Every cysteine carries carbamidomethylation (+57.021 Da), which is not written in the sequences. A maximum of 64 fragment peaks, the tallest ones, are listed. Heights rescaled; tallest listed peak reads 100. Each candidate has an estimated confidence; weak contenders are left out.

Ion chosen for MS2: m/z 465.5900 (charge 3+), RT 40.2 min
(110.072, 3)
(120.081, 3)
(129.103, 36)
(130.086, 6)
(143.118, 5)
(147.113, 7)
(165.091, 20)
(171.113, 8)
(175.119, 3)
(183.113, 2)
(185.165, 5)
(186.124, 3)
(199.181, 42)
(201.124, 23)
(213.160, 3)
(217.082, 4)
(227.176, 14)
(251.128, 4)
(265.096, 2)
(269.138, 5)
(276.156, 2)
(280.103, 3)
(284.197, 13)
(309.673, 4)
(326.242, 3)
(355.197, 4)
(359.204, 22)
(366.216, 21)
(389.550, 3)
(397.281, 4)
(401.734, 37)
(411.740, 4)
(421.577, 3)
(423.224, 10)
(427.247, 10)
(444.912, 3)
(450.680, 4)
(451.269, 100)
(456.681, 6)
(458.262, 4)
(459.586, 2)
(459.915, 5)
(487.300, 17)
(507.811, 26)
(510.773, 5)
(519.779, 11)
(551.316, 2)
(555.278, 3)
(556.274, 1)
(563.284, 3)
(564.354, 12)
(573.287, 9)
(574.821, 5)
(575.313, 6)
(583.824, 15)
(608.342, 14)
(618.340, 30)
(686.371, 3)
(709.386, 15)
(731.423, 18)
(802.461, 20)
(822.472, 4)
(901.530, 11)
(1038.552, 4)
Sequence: DLKSELTGKFEK [0.99]
Formula: C62H103N15O21; Monoisotopic mass: 1393.7453 Da; Mass error: +2.1 ppm; Protein match: Annexin A5 (ANXA5, P08758); Location: 68-79; Organism: Homo sapiens; Stretches of unproven order: S4-E5
Marked peaks: 147.113 y1; 276.156 y2; 423.224 y3; 551.316 y4; 608.342 y5; 709.386 y6; 355.197 y6++; 822.472 y7; 411.740 y7++; 1038.552 y9; 519.779 y9++; 583.824 y10++; 389.550 y10+++; 427.247 y11+++; 573.287 b5; 686.371 b6; 129.103 y1-H2O; 130.086 y1-NH3; 510.773 y9-H2O++; 574.821 y10-H2O++; 575.313 y10-NH3++; 555.278 b5-H2O; 201.124 a2; 459.586 precursor-H2O+++; 459.915 precursor-NH3+++; 458.262 int(LKSE); 120.081 F immonium

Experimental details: The analysed material came from Homo sapiens. Fragmented by HCD.